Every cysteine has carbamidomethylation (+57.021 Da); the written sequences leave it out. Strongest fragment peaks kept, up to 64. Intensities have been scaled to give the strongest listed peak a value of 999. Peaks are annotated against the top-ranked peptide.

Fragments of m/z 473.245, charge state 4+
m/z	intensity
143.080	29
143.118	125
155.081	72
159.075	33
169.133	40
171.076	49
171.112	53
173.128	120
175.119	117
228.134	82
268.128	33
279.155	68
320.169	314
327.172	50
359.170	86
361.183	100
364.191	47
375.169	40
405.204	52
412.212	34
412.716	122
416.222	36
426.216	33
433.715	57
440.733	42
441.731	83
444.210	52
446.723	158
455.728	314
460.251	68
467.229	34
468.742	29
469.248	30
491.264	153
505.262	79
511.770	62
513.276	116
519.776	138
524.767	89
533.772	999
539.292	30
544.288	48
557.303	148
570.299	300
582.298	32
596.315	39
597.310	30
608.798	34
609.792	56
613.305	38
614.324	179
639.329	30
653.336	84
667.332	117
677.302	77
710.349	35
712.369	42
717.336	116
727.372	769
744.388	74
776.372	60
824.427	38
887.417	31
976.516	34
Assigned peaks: 175.119 [y1 +R]; 361.183 [y3 +GE]; 460.251 [y4 +V]; 557.303 [y5 +P]; 279.155 [y5++]; 614.324 [y6 +G]; 727.372 [y7 +P(ox)]; 364.191 [y7++]; 824.427 [y8 +P]; 412.716 [y8++]; 639.329 [b6]; 320.169 [b6++]; 405.204 [b8++ +P(ox)G]; 455.728 [b9++ +T]; 505.262 [b10++ +V]; 533.772 [b11++ +G]; 582.298 [b12++ +P]; 426.216 [b13+++ +P(ox)]; 667.332 [b14++ +G]; 539.292 [y5-H2O]; 596.315 [y6-H2O]; 710.349 [y7-NH3]; 446.723 [b9-H2O++]; 524.767 [b11-H2O++]; 468.742 [parent-H2O++++]; 143.080 [internal P(ox)G-CO]; 155.081 [internal GP]; 159.075 [internal GT]; 171.076 [internal P(ox)G]; 268.128 [internal GPP(ox)]
Proposed peptide: RGPRGDP(ox)GTVGPP(ox)GPVGER - 75%

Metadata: The sample was obtained from Homo sapiens. Sample conditions: material: dermis (de-epithelialized skin); extract: 4 M guanidine hydrochloride (integral ECM fraction). The proteins were cleaved with trypsin. Acquired on Q Exactive.